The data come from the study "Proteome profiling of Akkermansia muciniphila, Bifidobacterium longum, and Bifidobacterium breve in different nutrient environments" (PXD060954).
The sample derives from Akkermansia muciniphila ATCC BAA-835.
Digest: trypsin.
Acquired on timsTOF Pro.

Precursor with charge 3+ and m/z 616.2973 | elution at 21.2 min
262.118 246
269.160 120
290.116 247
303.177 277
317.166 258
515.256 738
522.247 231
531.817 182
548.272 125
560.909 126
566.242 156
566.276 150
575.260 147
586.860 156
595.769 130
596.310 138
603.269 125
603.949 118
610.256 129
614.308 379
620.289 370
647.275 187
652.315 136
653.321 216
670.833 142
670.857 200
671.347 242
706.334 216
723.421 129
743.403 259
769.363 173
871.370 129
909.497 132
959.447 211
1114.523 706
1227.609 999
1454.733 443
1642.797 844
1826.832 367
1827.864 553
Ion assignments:
- 303.177: y2 +QR
- 515.256: y4 +PD
- 652.315: y5 +H
- 522.247: y8(2+) +YDL
- 1114.523: y9 +A
- 1227.609: y10 +L
- 614.308: y10(2+)
- 670.857: y11(2+) +I
- 1454.733: y12 +N
- 1642.797: y14 +GM
- 548.272: y14(3+)
- 262.118: b3 +GFG
- 620.289: b6 +MNI
Proposed sequence: GFGMNILAYDLHPDQR
Match probability: 0.99
Precursor error: -7.1 ppm; Share of listed intensity explained: 53%; Protein's organism: Akkermansia muciniphila